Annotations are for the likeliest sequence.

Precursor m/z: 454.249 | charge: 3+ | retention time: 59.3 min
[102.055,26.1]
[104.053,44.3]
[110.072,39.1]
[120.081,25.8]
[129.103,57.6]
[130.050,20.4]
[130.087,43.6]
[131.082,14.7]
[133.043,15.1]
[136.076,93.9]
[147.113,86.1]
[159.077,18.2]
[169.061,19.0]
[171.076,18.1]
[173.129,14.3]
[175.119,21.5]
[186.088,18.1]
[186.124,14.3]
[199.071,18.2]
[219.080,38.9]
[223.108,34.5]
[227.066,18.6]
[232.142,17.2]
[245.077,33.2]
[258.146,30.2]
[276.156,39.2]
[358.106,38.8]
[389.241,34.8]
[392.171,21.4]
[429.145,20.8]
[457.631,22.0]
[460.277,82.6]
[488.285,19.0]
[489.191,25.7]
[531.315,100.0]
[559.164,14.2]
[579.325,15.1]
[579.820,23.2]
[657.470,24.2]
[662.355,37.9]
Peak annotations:
147.11,y1
460.28,y8++
129.10,y1-H2O
130.09,y1-NH3
120.08,imm(F)
579.82,y10-NH3++
488.29,y5
169.06,b2-NH3
186.09,b2
186.12,y2-H2O
Best hit: GQQQVFK(+57.02)GLNGK
P(correct): 40%
Close rivals: none of these [60%]
Measured neutral mass: 1359.725 Da

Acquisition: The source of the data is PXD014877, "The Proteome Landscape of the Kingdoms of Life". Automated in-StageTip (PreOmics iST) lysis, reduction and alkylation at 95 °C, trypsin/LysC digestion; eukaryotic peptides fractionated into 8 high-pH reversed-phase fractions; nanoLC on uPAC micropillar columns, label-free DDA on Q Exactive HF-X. Conditions of this sample: organism: Gallus gallus; fraction: high-pH fraction 7. The proteins underwent trypsin digestion. Spectra were acquired by HCD fragmentation.